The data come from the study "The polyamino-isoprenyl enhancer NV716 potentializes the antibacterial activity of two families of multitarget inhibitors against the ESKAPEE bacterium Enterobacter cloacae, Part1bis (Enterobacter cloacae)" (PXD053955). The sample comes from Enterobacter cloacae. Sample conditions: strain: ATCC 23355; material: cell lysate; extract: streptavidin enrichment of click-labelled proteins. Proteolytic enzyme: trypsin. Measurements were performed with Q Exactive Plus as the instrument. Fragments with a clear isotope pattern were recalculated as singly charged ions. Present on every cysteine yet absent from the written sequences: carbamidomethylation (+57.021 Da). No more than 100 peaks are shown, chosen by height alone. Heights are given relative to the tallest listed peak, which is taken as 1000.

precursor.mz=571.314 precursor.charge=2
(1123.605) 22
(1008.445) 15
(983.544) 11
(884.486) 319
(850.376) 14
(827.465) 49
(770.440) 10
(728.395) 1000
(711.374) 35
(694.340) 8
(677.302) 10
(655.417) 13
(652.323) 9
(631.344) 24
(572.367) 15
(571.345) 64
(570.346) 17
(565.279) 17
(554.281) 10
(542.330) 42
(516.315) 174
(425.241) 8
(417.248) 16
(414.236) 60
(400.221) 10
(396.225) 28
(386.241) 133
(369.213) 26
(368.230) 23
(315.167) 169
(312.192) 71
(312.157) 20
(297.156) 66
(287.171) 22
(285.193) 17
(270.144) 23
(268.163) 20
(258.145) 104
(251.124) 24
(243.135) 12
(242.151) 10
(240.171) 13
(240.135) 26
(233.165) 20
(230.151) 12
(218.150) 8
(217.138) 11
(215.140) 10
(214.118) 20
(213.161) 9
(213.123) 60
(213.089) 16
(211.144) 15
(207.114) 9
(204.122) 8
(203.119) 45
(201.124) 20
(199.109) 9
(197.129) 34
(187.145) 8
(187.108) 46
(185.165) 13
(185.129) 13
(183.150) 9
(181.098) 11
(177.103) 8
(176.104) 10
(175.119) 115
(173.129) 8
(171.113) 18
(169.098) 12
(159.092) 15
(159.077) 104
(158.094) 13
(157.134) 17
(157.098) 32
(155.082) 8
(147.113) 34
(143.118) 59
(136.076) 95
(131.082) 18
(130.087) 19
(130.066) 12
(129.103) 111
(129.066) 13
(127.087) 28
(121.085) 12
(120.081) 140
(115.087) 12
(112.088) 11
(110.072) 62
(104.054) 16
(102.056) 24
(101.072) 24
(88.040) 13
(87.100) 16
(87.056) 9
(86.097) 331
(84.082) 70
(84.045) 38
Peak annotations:
* 175.119 = y1 +R
* 417.248 = y3 +LE
* 516.315 = y4 +V
* 631.344 = y5 +D
* 728.395 = y6 +P
* 827.465 = y7 +V
* 884.486 = y8 +G
* 159.077 = b2 +TG
* 258.145 = b3 +V
* 315.167 = b4 +G
* 414.236 = b5 +V
* 158.094 = y1-NH3
* 400.221 = y3-NH3
* 711.374 = y6-NH3
* 240.135 = b3-H2O
* 297.156 = b4-H2O
* 396.225 = b5-H2O
* 131.082 = a2
* 230.151 = a3
* 287.171 = a4
* 386.241 = a5
* 129.103 = internal GV-CO
* 157.098 = internal GV
* 185.165 = internal VL-CO
* 197.129 = internal VP
* 213.089 = internal PD
* 213.161 = internal VL
* 214.118 = internal GVG
* 215.140 = internal LE-CO
* 243.135 = internal LE
* 312.157 = internal VPD
* 425.241 = internal PDVL
* 554.281 = internal PDVLE
* 84.045 = imm. E-H2O
* 86.097 = imm. L/I
* 88.040 = imm. D
* 102.056 = imm. E
* 112.088 = imm. R-NH3
* 87.100 = imm. L/I 13C
Ranked matches:
1. TGVGVPDVLER, probability 0.99
PTMs: none | Bond coverage: 8 of 10 | Protein's organism: Enterobacter cloacae | Observed mass: 1140.613 Da | Order taken from the database: T1-G2, L9-E10